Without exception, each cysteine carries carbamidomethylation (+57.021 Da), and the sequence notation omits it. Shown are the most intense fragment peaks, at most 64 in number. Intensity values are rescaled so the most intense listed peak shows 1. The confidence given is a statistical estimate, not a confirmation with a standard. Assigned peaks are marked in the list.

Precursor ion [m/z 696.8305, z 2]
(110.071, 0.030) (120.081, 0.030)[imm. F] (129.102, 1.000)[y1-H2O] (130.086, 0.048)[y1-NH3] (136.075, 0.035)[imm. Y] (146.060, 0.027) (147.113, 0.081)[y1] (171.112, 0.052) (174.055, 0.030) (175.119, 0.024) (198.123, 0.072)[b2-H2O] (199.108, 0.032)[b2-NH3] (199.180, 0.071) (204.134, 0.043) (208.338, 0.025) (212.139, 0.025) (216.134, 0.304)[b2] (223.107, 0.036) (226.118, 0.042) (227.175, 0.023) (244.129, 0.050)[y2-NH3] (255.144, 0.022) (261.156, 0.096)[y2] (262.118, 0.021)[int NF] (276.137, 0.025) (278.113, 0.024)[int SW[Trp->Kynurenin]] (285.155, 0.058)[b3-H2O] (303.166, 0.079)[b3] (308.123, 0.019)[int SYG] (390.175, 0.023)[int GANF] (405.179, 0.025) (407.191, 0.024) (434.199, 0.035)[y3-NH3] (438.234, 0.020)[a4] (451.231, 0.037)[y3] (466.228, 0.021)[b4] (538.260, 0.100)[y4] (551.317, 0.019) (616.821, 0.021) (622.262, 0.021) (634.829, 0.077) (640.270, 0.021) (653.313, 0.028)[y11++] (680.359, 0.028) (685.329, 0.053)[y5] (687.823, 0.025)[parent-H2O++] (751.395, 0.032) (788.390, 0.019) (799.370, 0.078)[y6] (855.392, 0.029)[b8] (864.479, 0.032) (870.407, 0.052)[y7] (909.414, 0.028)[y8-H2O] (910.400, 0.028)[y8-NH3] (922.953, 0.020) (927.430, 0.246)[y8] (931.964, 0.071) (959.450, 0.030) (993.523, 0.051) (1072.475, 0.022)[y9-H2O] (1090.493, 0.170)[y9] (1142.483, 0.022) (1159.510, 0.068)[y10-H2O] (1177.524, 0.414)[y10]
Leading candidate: SKSYGANFSW[Trp->Kynurenin]NK (0.90)
Formula: C62H89N17O20; Explained intensity: 78%; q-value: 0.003; Protein: NADH dehydrogenase [ubiquinone] iron-sulfur protein 4, mitochondrial (NDUFS4, O43181); Order not fixed by the main ion series: none

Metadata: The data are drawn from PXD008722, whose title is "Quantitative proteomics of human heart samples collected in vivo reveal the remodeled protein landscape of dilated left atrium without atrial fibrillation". The specimen is from Homo sapiens. Enzyme used for proteolysis: trypsin. Instrument: Q Exactive; fragmentation: HCD.